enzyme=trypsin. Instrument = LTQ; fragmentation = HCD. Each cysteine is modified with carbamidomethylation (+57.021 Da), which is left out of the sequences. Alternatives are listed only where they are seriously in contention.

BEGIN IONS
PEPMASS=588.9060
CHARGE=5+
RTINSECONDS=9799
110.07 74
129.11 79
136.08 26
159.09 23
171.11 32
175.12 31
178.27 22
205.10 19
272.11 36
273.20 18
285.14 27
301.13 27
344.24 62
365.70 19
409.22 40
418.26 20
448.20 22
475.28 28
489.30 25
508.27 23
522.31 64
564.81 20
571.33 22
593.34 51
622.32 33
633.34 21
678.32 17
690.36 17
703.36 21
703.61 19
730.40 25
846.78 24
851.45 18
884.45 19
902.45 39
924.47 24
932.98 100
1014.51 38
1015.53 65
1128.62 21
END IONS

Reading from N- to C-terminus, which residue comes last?
It is arginine (R).

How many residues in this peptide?
Its length is 25 residues.

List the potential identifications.
IGTMLLFHYPTTWNHLLGDHAISFR (confidence 0.99)

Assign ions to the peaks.
932.98 → y16++
110.07 → immonium H
1015.53 → y9
522.31 → y4
593.34 → y5
409.22 → y3
902.45 → y8
1014.51 → y17++
622.32 → y16+++
171.11 → b2
175.12 → y1
285.14 → internal-FH
301.13 → internal-HY
136.08 → immonium Y
730.40 → y6
846.78 → y21+++
924.47 → y16-NH3++
508.27 → y9++
159.09 → immonium W
448.20 → internal-FHY
1128.62 → y10
633.34 → y11++
564.81 → y10++
884.45 → y15++
365.70 → y6++
690.36 → y12++

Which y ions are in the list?
y1, y3, y4, y5, y6, y8, y9, y10, y11, y12, y15, y16, y17 and y21.